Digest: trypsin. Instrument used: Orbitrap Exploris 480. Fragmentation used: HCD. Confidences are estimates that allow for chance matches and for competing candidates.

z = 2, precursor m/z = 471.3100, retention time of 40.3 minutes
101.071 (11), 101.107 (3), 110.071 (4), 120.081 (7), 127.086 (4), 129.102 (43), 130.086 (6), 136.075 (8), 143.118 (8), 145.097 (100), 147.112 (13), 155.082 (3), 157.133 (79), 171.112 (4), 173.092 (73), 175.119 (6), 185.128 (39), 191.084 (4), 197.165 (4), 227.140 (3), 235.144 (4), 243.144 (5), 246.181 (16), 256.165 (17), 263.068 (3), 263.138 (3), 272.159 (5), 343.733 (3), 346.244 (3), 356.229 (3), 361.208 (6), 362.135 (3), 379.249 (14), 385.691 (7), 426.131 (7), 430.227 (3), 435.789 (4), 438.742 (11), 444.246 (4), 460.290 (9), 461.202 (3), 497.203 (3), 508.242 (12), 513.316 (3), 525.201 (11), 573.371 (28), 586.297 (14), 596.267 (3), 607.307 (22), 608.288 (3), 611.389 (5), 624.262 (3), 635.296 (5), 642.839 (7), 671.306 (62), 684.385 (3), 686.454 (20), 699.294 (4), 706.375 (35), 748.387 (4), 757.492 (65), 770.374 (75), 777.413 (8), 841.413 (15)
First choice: AIAIINKAK
Reliability: 0.99
Modifications: none | Chemical formula: C43H80N12O11 | Calculated monoisotopic mass: 940.6070 Da | Precursor mass error: -1.6 ppm | Matched intensity: 36% | Backbone bonds with an ion: 7 of 8 | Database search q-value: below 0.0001 | Measured neutral mass: 940.605 Da | Residues whose order the peaks leave open: K7-A8
Fragment ions: {"147.112": "y_1 +K", "346.244": "y_3 +KA", "460.290": "y_4 +N", "573.371": "y_5 +I", "686.454": "y_6 +I", "343.733": "y_6 2+", "757.492": "y_7 +A", "379.249": "y_7 2+", "435.789": "y_8 2+ +I", "185.128": "b_2 +AI", "256.165": "b_3 +A", "129.102": "y_1-H2O", "130.086": "y_1-NH3", "157.133": "a_2", "356.229": "internal INK", "101.107": "imm. K"}
Another precursor seems to contribute: TAVYM(ox)DVK, charge 2, m/z 471.73; its peaks: b_2 173.092, y_2 246.181, b_3 272.159, y_3 361.208, y_4 508.242, y_5 671.306, y_6 770.374, y_7 841.413